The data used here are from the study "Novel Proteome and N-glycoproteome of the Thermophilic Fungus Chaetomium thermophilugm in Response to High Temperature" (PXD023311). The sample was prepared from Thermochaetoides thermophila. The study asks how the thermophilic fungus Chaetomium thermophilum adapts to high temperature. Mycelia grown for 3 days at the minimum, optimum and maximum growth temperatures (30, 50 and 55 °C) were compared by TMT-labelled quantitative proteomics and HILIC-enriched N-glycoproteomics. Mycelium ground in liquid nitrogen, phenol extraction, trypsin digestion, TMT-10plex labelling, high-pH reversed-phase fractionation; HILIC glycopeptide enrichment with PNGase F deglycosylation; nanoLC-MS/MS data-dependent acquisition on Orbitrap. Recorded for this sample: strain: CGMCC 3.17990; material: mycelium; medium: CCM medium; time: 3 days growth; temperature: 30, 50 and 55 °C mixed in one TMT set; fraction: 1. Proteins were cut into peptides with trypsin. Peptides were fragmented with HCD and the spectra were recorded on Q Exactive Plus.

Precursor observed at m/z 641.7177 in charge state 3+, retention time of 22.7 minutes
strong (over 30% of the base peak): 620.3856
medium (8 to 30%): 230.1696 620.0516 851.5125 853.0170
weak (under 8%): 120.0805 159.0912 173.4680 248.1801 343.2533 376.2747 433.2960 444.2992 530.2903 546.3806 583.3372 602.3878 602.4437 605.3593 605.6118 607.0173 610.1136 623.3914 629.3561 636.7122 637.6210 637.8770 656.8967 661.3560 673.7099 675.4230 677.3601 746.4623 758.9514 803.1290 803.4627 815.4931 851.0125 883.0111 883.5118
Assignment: (tmt)-LEM(ox)TK(tmt)EDLLK(tmt) [highly likely, 90%]
Chemical formula: C77[13C]12H154N15[15N]3O25S; Monoisotopic mass: 1922.1367 Da; Error: -2.8 ppm; Explained intensity: 50%; Backbone bonds with an ion: 4 of 9; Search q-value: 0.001; Protein match: threonine--tRNA ligase (CTHT_0048800, G0SB41); Taxon: Chaetomium thermophilum; Stretches of unproven order: E2-T4, K5-D7
Annotated peaks: 230.1696 [tag ion]; 343.2533 [b1]; 376.2747 [y1]; 444.2992 [a2]; 602.3878 [y6++]; 602.4437 [y3]; 620.3856 [precursor-CH4SO+++]; 661.3560 [b7++]